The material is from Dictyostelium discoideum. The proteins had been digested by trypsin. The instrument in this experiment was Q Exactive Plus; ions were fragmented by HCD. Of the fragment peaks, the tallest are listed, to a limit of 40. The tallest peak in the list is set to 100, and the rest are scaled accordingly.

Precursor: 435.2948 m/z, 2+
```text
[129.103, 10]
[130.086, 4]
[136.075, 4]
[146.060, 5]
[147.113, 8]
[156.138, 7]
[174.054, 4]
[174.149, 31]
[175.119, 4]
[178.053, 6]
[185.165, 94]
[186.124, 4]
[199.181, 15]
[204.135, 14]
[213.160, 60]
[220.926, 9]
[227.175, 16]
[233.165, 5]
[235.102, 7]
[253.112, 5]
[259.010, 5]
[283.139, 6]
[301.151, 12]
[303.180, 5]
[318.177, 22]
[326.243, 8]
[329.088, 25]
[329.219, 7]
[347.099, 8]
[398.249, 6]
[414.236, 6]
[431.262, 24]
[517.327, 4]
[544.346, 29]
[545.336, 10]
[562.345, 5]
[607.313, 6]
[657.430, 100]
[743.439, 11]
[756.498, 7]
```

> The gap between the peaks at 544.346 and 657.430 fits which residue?
Measured gap 113.084 versus residue mass 113.084: a match to leucine or isoleucine (L/I).

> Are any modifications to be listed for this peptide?
No, none to report.

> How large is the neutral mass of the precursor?
That works out to 868.575 Da: (m/z − 1.00728) × 2.

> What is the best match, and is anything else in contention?
LVILLNGK
Conf.: 0.99

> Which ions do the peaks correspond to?
y1 = 147.113, y2 = 204.135, y3 = 318.177, y4 = 431.262, y5 = 544.346, y6 = 657.430, y6++ = 329.219, y7 = 756.498, b2 = 213.160, b3 = 326.243, y1-H2O = 129.103, y1-NH3 = 130.086, y2-H2O = 186.124, y3-NH3 = 301.151, y4-NH3 = 414.236, a2 = 185.165, int(IL-CO) = 199.181, int(IL) = 227.175

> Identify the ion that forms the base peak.
The ion observed at m/z 657.430 is y6. It represents the last 6 residues (ILLNGK), charge 1+.

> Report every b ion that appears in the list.
b2 and b3.

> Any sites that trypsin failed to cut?
Missed sites: 0.

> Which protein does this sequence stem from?
Large ribosomal subunit protein eL27 (rpl27, Q55BE6), residues 11 to 18.